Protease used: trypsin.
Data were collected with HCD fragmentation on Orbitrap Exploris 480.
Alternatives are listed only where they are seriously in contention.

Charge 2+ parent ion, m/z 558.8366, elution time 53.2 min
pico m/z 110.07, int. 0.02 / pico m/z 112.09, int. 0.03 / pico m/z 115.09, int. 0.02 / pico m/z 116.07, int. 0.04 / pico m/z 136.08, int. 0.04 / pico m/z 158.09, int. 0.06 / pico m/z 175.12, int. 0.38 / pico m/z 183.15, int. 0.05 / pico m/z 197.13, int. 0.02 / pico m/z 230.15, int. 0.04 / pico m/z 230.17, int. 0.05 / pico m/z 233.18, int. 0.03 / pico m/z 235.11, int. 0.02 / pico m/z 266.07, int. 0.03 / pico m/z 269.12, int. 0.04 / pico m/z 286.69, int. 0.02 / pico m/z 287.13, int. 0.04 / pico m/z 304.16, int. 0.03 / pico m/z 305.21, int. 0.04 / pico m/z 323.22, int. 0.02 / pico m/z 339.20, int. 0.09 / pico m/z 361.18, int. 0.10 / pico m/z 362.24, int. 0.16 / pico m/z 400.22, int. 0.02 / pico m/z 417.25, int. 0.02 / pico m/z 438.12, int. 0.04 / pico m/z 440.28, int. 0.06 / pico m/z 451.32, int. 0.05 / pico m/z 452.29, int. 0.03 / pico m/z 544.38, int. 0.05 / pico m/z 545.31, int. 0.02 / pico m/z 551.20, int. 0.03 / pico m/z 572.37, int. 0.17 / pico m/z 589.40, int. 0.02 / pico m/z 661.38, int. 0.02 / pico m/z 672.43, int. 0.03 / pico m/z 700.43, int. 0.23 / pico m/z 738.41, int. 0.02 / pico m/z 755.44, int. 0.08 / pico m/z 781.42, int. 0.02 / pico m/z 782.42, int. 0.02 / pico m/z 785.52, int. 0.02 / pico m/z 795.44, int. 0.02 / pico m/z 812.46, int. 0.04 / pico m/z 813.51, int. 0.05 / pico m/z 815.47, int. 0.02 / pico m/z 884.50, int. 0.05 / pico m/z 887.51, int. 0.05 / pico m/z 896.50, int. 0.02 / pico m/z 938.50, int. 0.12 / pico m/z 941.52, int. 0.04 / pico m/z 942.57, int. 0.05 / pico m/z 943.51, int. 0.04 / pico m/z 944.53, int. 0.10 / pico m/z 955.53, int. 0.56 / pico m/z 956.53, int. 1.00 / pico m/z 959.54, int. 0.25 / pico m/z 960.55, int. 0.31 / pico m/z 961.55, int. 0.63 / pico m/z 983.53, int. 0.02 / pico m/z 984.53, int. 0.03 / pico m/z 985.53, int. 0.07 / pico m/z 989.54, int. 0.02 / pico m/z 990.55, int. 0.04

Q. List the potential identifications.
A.
* (tmtpro)-GPLQLER (99%)

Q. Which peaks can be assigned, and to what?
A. y1 at 175.12, y2 at 304.16, y3 at 417.25, y4 at 545.31, y6 at 755.44, b1 at 362.24, b3 at 572.37, b4 at 700.43, b5 at 813.51, y1-NH3 at 158.09, y2-NH3 at 287.13, y3-NH3 at 400.22, y6-NH3 at 738.41, a3 at 544.38, a4 at 672.43, a5 at 785.52, int. PLQ at 339.20, int. PLQL at 452.29, immonium R-NH3 at 112.09, cleaved tag at 305.21